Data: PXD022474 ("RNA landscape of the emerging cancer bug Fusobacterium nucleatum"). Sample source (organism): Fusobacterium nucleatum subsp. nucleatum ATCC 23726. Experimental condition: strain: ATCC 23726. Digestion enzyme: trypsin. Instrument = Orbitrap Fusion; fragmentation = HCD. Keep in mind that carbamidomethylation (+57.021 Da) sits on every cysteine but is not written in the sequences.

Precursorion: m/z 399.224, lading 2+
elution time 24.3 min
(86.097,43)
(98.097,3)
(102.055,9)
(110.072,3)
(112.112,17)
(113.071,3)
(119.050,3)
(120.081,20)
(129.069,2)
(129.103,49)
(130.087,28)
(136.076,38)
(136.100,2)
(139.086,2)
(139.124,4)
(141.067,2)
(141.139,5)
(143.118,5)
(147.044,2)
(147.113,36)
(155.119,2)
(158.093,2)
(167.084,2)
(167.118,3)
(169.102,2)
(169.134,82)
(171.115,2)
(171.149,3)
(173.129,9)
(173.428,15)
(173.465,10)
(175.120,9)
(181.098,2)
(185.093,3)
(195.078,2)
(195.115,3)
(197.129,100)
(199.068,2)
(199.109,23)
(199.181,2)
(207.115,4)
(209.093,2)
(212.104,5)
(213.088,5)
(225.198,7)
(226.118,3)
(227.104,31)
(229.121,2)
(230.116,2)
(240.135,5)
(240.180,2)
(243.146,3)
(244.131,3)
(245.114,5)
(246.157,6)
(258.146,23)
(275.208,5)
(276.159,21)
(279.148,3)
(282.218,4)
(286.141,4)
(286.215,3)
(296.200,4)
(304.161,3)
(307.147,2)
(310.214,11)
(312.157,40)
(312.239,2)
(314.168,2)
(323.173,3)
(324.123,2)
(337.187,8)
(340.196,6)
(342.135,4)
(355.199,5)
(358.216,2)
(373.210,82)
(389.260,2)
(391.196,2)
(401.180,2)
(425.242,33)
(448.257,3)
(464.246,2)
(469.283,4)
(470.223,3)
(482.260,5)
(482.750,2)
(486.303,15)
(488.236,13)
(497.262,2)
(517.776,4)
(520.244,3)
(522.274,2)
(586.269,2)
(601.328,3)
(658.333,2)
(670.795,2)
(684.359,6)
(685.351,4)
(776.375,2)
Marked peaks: 147.113 -> y1 +K; 276.159 -> y2 +E; 373.210 -> y3 +P; 488.236 -> y4 +D; 601.328 -> y5 +L; 197.129 -> b2 +(+26)-LG; 310.214 -> b3 +L; 425.242 -> b4 +D; 129.103 -> y1-H2O; 130.087 -> y1-NH3; 258.146 -> y2-H2O; 355.199 -> y3-H2O; 470.223 -> y4-H2O; 112.112 -> a1; 169.134 -> a2; 282.218 -> a3; 143.118 -> GL-CO internal; 171.115 -> GL internal; 185.093 -> DP-CO internal; 199.109 -> PE-CO internal; 209.093 -> PE-H2O internal; 213.088 -> DP internal; 227.104 -> PE internal; 229.121 -> LD internal; 286.141 -> GLD internal; 86.097 -> imm. L/I; 102.055 -> imm. E
Hits:
* (+26)-LGLDPEK (fairly high, 85%)
* something else (very low, 15%)
PTMs: an acetaldehyde adduct on the N-terminus
Theoretical neutral mass: 796.4331 Da
Share of listed intensity explained: 64%
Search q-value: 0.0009
Protein match: ABC transporter, solute-binding protein (HMPREF0397_0709, D5RBX4)
Residues: 151-157
Organism: Fusobacterium nucleatum
Precursor neutral mass: 796.433 Da
Residues the ladder does not order: L1-G2